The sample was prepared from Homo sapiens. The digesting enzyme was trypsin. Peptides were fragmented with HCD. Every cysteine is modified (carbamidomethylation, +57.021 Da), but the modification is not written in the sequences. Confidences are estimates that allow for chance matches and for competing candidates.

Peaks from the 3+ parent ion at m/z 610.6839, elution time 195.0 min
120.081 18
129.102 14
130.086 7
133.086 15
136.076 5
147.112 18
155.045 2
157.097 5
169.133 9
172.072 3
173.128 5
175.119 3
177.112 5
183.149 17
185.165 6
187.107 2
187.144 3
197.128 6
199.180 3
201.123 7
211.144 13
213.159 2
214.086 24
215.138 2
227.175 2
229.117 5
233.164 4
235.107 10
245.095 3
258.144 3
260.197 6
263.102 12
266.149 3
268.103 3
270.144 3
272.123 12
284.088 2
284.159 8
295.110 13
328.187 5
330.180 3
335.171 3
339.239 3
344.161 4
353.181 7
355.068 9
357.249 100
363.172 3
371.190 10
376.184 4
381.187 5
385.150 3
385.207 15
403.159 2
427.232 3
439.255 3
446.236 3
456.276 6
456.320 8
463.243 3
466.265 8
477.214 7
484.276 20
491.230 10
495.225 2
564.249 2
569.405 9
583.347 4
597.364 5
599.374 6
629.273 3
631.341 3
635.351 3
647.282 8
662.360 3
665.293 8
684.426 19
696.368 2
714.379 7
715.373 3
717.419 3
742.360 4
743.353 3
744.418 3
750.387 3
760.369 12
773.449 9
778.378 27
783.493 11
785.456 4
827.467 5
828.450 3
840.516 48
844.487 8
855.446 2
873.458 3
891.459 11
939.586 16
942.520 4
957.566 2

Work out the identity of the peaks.
147.112 = y1 +K, 260.197 = y2 +I, 357.249 = y3 +P, 456.320 = y4 +V, 569.405 = y5 +L, 684.426 = y6 +D, 783.493 = y7 +V, 840.516 = y8 +G, 939.586 = y9 +V, 295.110 = b2 +FM[Oxidation], 491.230 = b4 +PV, 665.293 = b6 +SS, 778.378 = b7 +L, 891.459 = b8 +I, 129.102 = y1-H2O, 130.086 = y1-NH3, 339.239 = y3-H2O, 427.232 = b4-CH4SO, 647.282 = b6-H2O, 714.379 = b7-CH4SO, 760.369 = b7-H2O, 827.467 = b8-CH4SO, 873.458 = b8-H2O, 750.387 = a7, 157.097 = int. VG, 169.133 = int. PV-CO, 173.128 = int. SL-CO, 183.149 = int. PI-CO, 185.165 = int. IV-CO, 187.107 = int. VS, 197.128 = int. PV, 199.180 = int. LI-CO, 201.123 = int. SL, 211.144 = int. PI, 213.159 = int. IV, 227.175 = int. LI, 229.117 = int. DL, 245.095 = int. M[Oxidation]P, 266.149 = int. PVS-H2O, 272.123 = int. GVD, 284.159 = int. PVS, 328.187 = int. VDL, 344.161 = int. M[Oxidation]PV, 371.190 = int. PVSS, 385.207 = int. GVDL, 484.276 = int. PVSSL, 120.081 = F immonium

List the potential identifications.
FM[Oxidation]PVSSLIVGVDLVPIK (confidence 99%)